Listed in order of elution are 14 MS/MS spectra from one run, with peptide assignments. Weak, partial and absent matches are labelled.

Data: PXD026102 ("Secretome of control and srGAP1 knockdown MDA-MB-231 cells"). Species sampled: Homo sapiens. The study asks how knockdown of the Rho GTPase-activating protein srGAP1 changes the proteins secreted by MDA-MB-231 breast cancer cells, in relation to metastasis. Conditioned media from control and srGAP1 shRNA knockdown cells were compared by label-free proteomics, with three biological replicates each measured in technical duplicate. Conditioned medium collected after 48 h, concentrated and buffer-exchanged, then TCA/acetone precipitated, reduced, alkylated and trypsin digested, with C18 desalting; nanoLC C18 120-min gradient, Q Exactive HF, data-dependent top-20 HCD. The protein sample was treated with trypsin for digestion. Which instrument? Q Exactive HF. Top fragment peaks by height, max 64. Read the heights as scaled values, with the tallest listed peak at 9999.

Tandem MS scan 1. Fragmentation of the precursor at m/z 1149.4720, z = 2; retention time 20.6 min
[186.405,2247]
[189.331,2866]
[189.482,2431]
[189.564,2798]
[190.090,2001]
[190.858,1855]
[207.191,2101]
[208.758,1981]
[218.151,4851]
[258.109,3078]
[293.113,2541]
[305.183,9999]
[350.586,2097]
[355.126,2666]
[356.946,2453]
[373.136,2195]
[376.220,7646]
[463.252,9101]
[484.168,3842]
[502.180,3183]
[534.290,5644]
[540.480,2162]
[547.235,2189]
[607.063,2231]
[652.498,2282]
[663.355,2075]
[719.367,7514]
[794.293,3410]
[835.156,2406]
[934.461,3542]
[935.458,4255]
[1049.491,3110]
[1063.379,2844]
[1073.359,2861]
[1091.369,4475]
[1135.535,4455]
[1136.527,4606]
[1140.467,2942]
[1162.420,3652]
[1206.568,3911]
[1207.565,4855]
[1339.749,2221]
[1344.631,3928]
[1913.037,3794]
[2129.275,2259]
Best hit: EDAGEYEC(cam)HASN(deam)SQGQASASAK [strong, 95%]
Chemical formula: C90H136N28O41S
Share of listed intensity explained: 64%
Source protein: Insulin-like growth factor-binding protein 7 (IGFBP7, Q16270)
Protein's organism: Homo sapiens
Fragment annotation:
305.183	y3
463.252	y5
376.220	y4
719.367	y8
534.290	y6
1207.565	y13
218.151	y2
1136.527	y12
1091.369	b9
1344.631	y14
484.168	b5-H2O
1162.420	b10
934.461	y10
794.293	b7
502.180	b5
1049.491	y11
258.109	int AGE
1140.467	parent-H2O++
1073.359	b9-H2O
1063.379	a9
355.126	b4-H2O
293.113	int EY
373.136	b4

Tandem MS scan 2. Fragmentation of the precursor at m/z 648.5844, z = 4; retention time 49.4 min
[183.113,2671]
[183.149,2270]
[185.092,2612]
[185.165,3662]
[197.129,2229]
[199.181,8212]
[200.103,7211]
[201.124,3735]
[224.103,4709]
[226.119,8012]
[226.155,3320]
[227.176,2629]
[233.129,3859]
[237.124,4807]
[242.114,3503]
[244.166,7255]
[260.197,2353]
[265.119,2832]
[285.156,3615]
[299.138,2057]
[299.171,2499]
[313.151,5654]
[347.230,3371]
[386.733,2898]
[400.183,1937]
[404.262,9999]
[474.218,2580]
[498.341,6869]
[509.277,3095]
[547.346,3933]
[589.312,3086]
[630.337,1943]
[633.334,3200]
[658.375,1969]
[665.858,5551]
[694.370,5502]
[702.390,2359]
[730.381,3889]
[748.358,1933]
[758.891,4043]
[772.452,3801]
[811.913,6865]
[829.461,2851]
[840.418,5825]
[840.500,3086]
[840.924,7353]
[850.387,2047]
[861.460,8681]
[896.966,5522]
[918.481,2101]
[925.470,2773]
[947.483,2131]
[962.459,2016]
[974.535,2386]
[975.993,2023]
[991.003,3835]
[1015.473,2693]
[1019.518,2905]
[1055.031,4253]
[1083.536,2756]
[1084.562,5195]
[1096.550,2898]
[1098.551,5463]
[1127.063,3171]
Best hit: (cam)-AAVPSGASTGIYEALELRDNDKTR [moderate, 70%]
Fragment annotation:
404.262	y3
200.103	b2
811.913	y13++
313.151	int PSGA
665.858	y11++
896.966	y15++
1098.551	y20++
224.103	int PSG-H2O
1055.031	y19++
730.381	y12++
991.003	y17++
242.114	int PSG
633.334	y5
509.277	y8++
299.171	b3
947.483	y16++
630.337	y10++
400.183	int PSGAS
748.358	y6

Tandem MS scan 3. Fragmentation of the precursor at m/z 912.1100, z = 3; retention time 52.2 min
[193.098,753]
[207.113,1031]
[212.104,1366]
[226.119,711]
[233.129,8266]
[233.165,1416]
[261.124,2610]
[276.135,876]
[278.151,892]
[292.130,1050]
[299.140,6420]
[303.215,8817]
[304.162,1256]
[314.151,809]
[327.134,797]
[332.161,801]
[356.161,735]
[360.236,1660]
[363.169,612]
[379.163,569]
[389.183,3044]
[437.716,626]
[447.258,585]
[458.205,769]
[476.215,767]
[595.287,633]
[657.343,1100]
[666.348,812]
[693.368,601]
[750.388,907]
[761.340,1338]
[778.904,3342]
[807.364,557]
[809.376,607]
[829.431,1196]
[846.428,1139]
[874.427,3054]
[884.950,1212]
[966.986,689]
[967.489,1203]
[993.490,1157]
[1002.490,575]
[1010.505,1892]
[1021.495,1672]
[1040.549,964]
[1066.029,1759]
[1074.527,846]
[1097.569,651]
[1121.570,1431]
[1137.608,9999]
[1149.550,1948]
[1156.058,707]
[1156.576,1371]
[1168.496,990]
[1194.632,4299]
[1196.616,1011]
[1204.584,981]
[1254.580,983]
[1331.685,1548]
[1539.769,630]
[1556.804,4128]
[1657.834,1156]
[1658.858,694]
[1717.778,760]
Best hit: YYPYQSFQTPQH(cam)PSFLFQDKR [weak, 60%]; else YYPYQSFQTPQHPSFLFQD(cam)KR [very weak, 5%]; else YYPYQSFQTPQHPSFLFQDK(cam)R [very weak, 5%]
Positional isomers that this scan does not fully resolve.
Fragment annotation, assuming the first:
1137.608	y9
303.215	y2
233.129	int YP-CO
299.140	a2
1556.804	y12
778.904	y12++
389.183	int PYQ
261.124	int YP
1010.505	y16++
1066.029	y17-NH3++
1021.495	b16++
1331.685	y10
884.950	y14-NH3++
967.489	y15++ M+1
829.431	y13++
1657.834	y13
657.343	y10-H2O++
292.130	int YQ
1204.584	y19++
1040.549	y8
276.135	int FQ
1074.527	y17++
666.348	y10++
314.151	int PSF-H2O
332.161	int PSF
327.134	b2
476.215	int PYQS
226.119	int PQ
1156.058	y18++
966.986	y15++
1539.769	y12-NH3
363.169	int QSF
693.368	y5
379.163	int YQS

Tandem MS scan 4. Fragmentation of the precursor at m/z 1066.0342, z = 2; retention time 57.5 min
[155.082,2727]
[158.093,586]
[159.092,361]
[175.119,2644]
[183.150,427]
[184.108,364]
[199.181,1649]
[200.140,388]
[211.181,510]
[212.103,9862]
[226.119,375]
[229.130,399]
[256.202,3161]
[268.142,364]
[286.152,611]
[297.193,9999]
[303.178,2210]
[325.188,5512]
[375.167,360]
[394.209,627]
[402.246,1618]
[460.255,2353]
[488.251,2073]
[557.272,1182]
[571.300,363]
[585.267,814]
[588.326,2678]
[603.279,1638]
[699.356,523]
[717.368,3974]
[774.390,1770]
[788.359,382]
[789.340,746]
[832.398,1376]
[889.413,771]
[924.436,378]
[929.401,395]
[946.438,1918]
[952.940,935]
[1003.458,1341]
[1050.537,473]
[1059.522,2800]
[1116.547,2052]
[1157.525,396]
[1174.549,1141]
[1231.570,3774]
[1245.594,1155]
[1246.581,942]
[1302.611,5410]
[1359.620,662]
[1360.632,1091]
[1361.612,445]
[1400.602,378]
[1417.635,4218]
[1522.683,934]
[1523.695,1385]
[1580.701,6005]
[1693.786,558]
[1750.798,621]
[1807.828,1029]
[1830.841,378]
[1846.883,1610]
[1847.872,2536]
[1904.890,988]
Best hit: IIPGGIYDAD(cam)LNDEWVQR [weak, 50%]; else IIPGGIYD(cam)ADLNDEWVQR [very weak, 15%]
Positional isomers that this scan does not fully resolve.
Fragment annotation, assuming the first:
212.103	int PGG
1580.701	y12
325.188	int IPGG
1302.611	y10
1417.635	y11
717.368	y5
1231.570	y9
1059.522	y8
155.082	int PG
588.326	y4
175.119	y1
303.178	y2
488.251	int PGGIY
946.438	y7
199.181	a2
603.279	int PGGIYD
402.246	y3
832.398	y6
1807.828	y15
1904.890	y16
952.940	y16++
1750.798	y14
286.152	y2-NH3
158.093	y1-NH3
1693.786	y13
699.356	y5-H2O
1400.602	y11-NH3
571.300	y4-NH3
159.092	immonium W

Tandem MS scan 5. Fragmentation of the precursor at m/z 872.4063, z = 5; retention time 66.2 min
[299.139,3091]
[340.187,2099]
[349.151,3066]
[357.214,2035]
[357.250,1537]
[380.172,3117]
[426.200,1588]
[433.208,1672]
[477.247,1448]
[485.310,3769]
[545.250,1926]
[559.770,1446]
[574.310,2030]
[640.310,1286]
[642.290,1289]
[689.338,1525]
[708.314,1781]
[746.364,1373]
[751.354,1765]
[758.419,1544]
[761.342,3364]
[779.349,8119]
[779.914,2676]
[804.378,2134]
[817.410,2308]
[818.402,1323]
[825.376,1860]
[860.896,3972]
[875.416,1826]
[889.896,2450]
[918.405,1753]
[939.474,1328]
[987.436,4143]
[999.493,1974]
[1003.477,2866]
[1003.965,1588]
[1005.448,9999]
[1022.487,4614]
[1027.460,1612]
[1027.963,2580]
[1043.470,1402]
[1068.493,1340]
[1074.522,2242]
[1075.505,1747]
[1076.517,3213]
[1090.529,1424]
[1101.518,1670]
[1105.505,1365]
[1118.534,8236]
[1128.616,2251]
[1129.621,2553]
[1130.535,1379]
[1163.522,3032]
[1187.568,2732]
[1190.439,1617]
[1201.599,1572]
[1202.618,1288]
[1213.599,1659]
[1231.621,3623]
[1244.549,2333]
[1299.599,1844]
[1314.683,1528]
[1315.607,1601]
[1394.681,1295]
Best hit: HPYFYAPELLYYANKYN(deam)GVFQEC(cam)C(cam)QAEDKGAC(cam)LLPK [moderate, 80%]
Fragment annotation:
1005.448	b8
1118.534	b9
779.349	b6
987.436	b8-H2O
1231.621	b10
761.342	b6-H2O
380.172	b3-H2O
349.151	int YAN
1027.963	y17++ M+1
889.896	y15++
1244.549	y21++
340.187	int PEL
545.250	b4
825.376	y14++
1299.599	y22-H2O++
708.314	b5
751.354	a6
1213.599	b10-H2O
1027.460	y17++
758.419	y7
357.250	y3
477.247	int YANK
559.770	b9++
1090.529	a9
1105.505	y19++
1394.681	b11
642.290	int PYFYA

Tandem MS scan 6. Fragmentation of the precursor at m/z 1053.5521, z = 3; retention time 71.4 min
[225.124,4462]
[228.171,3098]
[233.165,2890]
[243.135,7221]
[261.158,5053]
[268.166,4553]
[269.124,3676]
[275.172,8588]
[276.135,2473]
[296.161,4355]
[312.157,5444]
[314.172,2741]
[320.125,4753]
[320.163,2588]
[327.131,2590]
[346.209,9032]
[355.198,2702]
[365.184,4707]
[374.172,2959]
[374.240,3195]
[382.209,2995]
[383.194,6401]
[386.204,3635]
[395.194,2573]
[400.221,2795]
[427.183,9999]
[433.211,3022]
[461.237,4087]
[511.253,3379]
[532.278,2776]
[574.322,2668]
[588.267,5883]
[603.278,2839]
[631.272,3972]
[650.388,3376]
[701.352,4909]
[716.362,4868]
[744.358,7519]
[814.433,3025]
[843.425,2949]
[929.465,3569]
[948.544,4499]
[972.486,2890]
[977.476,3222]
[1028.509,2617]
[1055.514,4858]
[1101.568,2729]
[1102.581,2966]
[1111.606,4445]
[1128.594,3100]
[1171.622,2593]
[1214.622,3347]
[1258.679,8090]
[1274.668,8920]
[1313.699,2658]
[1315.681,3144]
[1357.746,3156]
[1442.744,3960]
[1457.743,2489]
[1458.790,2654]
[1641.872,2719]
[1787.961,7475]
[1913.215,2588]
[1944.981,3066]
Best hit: ELASQPDVDGFLVGGASLKPEFVDIIN(deam)AKQ [strong, 90%]
Chemical formula: C142H224N34O47
Share of listed intensity explained: 46%
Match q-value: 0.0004
Source protein: Triosephosphate isomerase (TPI1, P60174)
Protein's organism: Homo sapiens
Fragment annotation:
427.183	int PDVD
346.209	y3
1274.668	y11
275.172	y2
1787.961	y17
243.135	b2
383.194	b4-H2O
588.267	int PEFVD
312.157	int PDV
701.352	int PEFVDI
320.125	int DGF
225.124	b2-H2O
296.161	b3-H2O
461.237	y4
631.272	int PDVDGF
1442.744	b28++
511.253	b5-H2O
433.211	int DGFL
374.172	int PEF
400.221	int LASQ
314.172	b3
355.198	int KPE
574.322	y5

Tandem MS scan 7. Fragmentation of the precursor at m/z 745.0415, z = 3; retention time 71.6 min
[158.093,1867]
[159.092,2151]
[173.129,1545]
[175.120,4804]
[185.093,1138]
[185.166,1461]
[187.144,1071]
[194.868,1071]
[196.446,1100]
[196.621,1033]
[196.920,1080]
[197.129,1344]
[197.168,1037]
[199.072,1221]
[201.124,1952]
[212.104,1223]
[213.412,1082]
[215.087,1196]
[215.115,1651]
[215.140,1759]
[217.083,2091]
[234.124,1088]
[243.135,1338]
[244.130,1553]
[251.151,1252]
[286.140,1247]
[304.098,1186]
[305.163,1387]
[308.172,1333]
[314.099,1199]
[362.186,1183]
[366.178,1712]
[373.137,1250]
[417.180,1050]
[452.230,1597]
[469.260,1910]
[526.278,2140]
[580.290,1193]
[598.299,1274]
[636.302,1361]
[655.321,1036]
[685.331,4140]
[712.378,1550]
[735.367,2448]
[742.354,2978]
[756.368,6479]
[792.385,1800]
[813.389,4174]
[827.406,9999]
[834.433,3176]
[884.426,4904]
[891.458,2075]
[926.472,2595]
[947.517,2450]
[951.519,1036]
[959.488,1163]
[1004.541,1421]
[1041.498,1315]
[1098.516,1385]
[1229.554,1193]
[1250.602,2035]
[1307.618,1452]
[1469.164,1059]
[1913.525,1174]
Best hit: AGYTDKVVIGMD(cam)VAASEFFR [weak, 45%]; else AGYTDKVVIGM(cam)DVAASEFFR [very weak, 25%]
Positional isomers that this scan does not fully resolve.
Fragment annotation, assuming the first:
827.406	y7
756.368	y6
175.120	y1
685.331	y5
834.433	b8
926.472	y8
947.517	b9
735.367	b7
217.083	int TD
469.260	y3
158.093	y1-NH3
452.230	y3-NH3
244.130	int DK
1307.618	b12
1004.541	b10
305.163	y2-NH3
1098.516	y9
636.302	b6
598.299	y4
199.072	int TD-H2O
580.290	y4-H2O
1229.554	y10
304.098	int MD(cam)

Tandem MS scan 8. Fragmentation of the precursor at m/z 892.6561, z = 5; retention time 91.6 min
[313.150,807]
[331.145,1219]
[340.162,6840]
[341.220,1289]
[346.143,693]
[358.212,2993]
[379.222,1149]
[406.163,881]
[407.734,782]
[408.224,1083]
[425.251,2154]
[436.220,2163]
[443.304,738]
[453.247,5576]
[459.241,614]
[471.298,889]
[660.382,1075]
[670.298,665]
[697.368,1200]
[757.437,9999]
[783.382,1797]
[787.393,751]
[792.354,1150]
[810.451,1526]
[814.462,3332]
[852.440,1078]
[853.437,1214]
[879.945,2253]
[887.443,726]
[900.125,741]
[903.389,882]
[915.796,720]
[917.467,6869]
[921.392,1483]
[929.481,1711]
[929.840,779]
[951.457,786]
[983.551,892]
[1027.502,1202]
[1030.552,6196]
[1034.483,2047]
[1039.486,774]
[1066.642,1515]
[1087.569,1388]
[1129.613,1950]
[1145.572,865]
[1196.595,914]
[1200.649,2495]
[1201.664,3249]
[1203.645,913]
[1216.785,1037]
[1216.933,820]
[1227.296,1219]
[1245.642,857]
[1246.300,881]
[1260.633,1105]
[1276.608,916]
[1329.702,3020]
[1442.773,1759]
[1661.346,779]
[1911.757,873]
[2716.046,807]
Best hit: (cam)-LC(cam)PGGQLPFLLYGTEVHTDTNKIEEFLEAVLC(cam)PPRYPK [weak, 40%]
Fragment annotation:
757.437	y6
917.467	y7
340.162	int PGGQ
1030.552	y8
453.247	int PGGQL
1329.702	y11
358.212	int LPF
1200.649	y10
1129.613	y9
783.382	b7
1442.773	y12
331.145	b2
1027.502	b9
379.222	y6++
1260.633	y21++
660.382	y5
471.298	int LPFL
406.163	int EEF
670.298	b6
459.241	y7++

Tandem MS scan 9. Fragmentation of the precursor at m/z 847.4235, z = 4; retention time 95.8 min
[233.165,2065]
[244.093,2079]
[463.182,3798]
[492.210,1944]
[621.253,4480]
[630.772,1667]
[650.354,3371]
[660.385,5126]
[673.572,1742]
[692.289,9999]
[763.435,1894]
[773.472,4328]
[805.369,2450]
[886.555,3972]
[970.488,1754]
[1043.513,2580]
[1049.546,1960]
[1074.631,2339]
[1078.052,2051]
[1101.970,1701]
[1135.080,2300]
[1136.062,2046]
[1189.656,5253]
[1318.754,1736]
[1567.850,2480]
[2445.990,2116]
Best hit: (cam)-TAFDEAIAELDTLNEESYKDSTLIMQLLR [very weak, 35%]
Fragment annotation:
692.289	b6
1189.656	y10
660.385	y5
621.253	b5
773.472	y6
886.555	y7
463.182	int AFDE
1567.850	y13
805.369	b7
1074.631	y9
1135.080	y19++
244.093	int NE
492.210	b4
970.488	y16++

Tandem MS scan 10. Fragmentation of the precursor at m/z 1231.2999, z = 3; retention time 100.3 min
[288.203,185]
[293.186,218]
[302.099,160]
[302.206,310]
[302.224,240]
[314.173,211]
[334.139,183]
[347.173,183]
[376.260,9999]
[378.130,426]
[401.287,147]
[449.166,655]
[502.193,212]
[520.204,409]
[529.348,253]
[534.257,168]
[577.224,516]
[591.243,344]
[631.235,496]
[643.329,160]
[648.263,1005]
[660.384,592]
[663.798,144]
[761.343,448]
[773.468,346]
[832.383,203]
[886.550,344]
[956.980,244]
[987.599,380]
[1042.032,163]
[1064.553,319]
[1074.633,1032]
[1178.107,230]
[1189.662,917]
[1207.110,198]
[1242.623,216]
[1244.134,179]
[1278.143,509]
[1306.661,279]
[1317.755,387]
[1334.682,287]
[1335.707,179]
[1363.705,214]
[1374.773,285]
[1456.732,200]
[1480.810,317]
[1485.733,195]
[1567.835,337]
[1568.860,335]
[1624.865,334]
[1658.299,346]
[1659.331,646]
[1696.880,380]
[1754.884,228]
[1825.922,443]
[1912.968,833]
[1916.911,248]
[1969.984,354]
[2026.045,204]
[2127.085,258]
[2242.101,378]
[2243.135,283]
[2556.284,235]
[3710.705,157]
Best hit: GSPNANEPPLVFVGKGITFDSGGISIKASANMDLMR isolated at M+1 [weak, 45%]; else GSPPGRARPSLAPRPGPEPSRPRAAPETSGGDTAGAGR isolated at M+1 [very weak, 5%]
The fragments do not clearly separate these candidates.
Fragment annotation, assuming the first:
1659.331	y32-H2O++
1278.143	b26++
761.343	y6-H2O
2242.101	b23
1064.553	b21++
2127.085	y20
956.980	y18++
1178.107	b24++
832.383	y7-H2O
1456.732	b30++

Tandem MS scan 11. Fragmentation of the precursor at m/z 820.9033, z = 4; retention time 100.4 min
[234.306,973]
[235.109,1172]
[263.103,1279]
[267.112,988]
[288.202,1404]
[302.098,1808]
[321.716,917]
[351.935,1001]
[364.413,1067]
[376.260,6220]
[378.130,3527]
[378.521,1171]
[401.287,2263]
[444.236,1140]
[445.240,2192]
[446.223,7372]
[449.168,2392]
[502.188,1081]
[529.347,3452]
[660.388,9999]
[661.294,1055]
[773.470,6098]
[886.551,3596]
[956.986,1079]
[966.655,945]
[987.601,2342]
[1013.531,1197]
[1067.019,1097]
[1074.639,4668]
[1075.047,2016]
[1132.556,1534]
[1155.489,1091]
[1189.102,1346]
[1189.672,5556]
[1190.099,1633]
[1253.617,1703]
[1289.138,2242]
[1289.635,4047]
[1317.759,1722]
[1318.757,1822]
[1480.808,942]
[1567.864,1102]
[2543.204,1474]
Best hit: AAFDDAIAELDTLSEESYKDSTLIMQLLR with a sodium ion in place of a proton (+21.982 Da); the site is not settled [strong, 90%]
Source protein: 14-3-3 protein epsilon (YWHAE, P62258)
Protein's organism: Homo sapiens
Fragment annotation:
660.388	y5
773.470	y6
1189.672	y10
1074.639	y9
1289.635	y22++ M+1
886.551	y7
378.130	int FDD
529.347	y4
449.168	int AFDD
987.601	y8
401.287	y3
1289.138	y22++
1318.757	y11 M+1
302.098	int DDA
1317.759	y11
1253.617	y21++
1132.556	y19++
288.202	y2
1189.102	y20++
263.103	int FD
1013.531	y17++
235.109	int FD-CO
1567.864	y13
502.188	b5-H2O
956.986	y16++
1480.808	y12

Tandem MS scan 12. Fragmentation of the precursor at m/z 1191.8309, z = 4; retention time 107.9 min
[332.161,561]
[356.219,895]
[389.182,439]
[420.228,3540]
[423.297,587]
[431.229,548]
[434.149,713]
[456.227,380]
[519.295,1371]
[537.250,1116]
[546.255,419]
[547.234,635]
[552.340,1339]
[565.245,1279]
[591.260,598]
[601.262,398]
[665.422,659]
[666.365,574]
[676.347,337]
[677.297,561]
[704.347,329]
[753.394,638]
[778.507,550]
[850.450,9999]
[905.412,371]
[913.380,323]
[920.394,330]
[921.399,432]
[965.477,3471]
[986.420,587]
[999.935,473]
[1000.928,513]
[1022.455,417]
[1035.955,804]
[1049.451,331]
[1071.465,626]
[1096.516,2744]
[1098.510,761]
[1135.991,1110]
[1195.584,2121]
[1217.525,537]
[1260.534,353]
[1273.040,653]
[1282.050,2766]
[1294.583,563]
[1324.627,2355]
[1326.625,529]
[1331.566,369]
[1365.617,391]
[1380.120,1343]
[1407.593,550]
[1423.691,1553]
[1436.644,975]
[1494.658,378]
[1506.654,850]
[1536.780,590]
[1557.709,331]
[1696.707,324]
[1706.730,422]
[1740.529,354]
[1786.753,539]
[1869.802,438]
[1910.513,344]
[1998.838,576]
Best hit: GC(cam)SFLPDPYQKQC(cam)DQFVAEYEPVLIEILVEVMDPSFVC(cam)LK isolated at M+1 [very strong, 99%]
Chemical formula: C216H328N48O65S4
Share of listed intensity explained: 79%
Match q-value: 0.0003
Source protein: Prosaposin (PSAP, P07602)
Protein's organism: Homo sapiens
Fragment annotation:
850.450	y7
420.228	y3
965.477	y8
1282.050	b21++
1096.516	y9
1324.627	y11
1195.584	y10
1423.691	y12
519.295	y4
1380.120	b23++
552.340	int PVLIE
565.245	b5
537.250	a5
1135.991	b19++
1436.644	b24++
356.219	int LIE
1035.955	b17++
434.149	b4-H2O
665.422	int PVLIEI
1273.040	b21-H2O++
753.394	y6
547.234	b5-H2O
1071.465	b18++
591.260	int PSFVC(cam)
1536.780	y13
423.297	int PVLI
986.420	b16++
666.365	y5
332.161	int PSF
431.229	int PSFV
1217.525	b20++
389.182	int PYQ
601.262	int PDPYQ
1557.709	b26++
704.347	int PSFVC(cam)L
1696.707	b14

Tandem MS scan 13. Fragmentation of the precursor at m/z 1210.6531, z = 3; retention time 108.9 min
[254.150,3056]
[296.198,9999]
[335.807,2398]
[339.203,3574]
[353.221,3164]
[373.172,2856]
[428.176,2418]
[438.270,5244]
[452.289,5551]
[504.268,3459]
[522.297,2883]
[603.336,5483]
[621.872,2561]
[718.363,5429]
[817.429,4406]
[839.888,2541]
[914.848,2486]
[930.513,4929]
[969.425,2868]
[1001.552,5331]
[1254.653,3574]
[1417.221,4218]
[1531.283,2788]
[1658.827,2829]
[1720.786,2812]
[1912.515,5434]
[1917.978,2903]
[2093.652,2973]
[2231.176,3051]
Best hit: ITVVGVGAVGMAC(cam)AISILMKDLADELALVDVIEDK isolated at M+1 [weak, 60%]
Fragment annotation:
296.198	b3-H2O
452.289	b5-H2O
603.336	y5
718.363	y6
1001.552	y9
930.513	y8
817.429	y7
1417.221	y26++
504.268	y4
373.172	y3-H2O

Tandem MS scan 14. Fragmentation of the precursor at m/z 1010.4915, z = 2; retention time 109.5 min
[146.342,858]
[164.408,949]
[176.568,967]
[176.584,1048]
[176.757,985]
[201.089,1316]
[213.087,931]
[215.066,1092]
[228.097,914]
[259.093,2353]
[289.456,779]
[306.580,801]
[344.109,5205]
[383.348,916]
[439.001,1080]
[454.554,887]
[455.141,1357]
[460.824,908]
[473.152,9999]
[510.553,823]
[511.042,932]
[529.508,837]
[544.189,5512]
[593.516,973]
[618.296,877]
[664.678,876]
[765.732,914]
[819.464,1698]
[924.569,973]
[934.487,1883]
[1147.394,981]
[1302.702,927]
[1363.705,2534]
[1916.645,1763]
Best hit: (fo)-DAEEAISQTIDTIVDMIK [weak, 40%]
Fragment annotation:
473.152	b4
544.189	b5
344.109	b3
1363.705	y12
259.093	int EE
934.487	y8
819.464	y7
455.141	b4-H2O
201.089	int AE
215.066	b2